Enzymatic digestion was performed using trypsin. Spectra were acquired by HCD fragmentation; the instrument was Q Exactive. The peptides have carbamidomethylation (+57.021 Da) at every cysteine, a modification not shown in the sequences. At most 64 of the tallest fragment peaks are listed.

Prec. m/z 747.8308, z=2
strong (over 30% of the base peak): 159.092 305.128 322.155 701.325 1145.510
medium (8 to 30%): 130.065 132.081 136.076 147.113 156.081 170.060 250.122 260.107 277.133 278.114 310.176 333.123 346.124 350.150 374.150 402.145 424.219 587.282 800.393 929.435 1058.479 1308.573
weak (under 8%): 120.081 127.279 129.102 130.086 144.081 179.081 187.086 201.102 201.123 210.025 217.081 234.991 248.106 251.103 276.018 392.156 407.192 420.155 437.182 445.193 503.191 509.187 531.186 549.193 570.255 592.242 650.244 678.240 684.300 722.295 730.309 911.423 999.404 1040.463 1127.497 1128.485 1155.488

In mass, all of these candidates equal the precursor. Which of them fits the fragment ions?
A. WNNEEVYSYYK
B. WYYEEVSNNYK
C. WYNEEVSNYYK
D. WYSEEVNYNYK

Select D (WYSEEVNYNYK). Matched b and y ions stand at 3 for A, 6 for B, 6 for C and 12 for D.

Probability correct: 99%
Fragment annotation:
* 147.113 = y(1) +K
* 310.176 = y(2) +Y
* 424.219 = y(3) +N
* 587.282 = y(4) +Y
* 701.325 = y(5) +N
* 800.393 = y(6) +V
* 929.435 = y(7) +E
* 1058.479 = y(8) +E
* 1145.510 = y(9) +S
* 1308.573 = y(10) +Y
* 350.150 = b(2) +WY
* 437.182 = b(3) +S
* 129.102 = y(1)-H2O
* 130.086 = y(1)-NH3
* 407.192 = y(3)-NH3
* 570.255 = y(4)-NH3
* 684.300 = y(5)-NH3
* 911.423 = y(7)-H2O
* 1040.463 = y(8)-H2O
* 1127.497 = y(9)-H2O
* 1128.485 = y(9)-NH3
* 322.155 = a(2)
* 217.081 = int(SE)
* 251.103 = int(YS)
* 278.114 = int(NY)
* 346.124 = int(SEE)
* 392.156 = int(NYN)
* 445.193 = int(SEEV)
* 509.187 = int(YSEE)
* 136.076 = immonium Y
* 159.092 = immonium W